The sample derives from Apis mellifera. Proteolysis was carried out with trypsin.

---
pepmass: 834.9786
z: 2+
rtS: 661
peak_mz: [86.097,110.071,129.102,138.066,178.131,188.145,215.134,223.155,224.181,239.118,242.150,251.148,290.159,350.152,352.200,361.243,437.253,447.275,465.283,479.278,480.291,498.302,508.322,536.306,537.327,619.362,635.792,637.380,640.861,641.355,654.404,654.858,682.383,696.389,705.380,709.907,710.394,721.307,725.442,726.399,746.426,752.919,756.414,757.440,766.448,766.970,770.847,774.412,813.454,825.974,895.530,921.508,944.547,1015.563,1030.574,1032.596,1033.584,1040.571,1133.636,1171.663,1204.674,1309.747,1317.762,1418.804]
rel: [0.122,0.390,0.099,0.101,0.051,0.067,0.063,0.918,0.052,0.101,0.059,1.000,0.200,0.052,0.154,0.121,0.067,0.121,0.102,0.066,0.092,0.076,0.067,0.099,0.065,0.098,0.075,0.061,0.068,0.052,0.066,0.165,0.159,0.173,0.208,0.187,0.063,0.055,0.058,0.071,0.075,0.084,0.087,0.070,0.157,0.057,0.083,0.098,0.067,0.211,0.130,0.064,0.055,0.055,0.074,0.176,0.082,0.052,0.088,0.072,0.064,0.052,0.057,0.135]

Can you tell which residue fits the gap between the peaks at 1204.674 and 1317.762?
Peak-to-peak difference 113.088; matches leucine or isoleucine (L/I), residue mass 113.084.

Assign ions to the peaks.
imm L/I at 86.10, imm H at 110.07, y1-H2O+ at 129.10, internal IT at 215.13, a2+ at 223.16, internal GLA at 242.15, b2+ at 251.15, b3+ at 352.20, y3+ at 361.24, b4-H2O+ at 447.28, b4+ at 465.28, y4-H2O+ at 480.29, y4+ at 498.30, b6-H2O+ at 619.36, b13++ at 654.86, b14-H2O++ at 696.39, b14++ at 705.38, y14++ at 709.91, a7+ at 746.43, b15-H2O++ at 752.92, b7-H2O+ at 756.41, y15-H2O++ at 757.44, y15++ at 766.45, b7+ at 774.41, parent-H2O++ at 825.97, y9+ at 895.53, b10+ at 1015.56, y10+ at 1032.60, y10+ isotope at 1033.58, y11+ at 1133.64, b12+ at 1171.66, y12+ at 1204.67, y13+ at 1317.76, y14+ at 1418.80

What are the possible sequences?
HITLATHGLAGVHTLK
P(correct): 99%

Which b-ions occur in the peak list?
b2, b3, b4, b7, b10, b12, b13 and b14.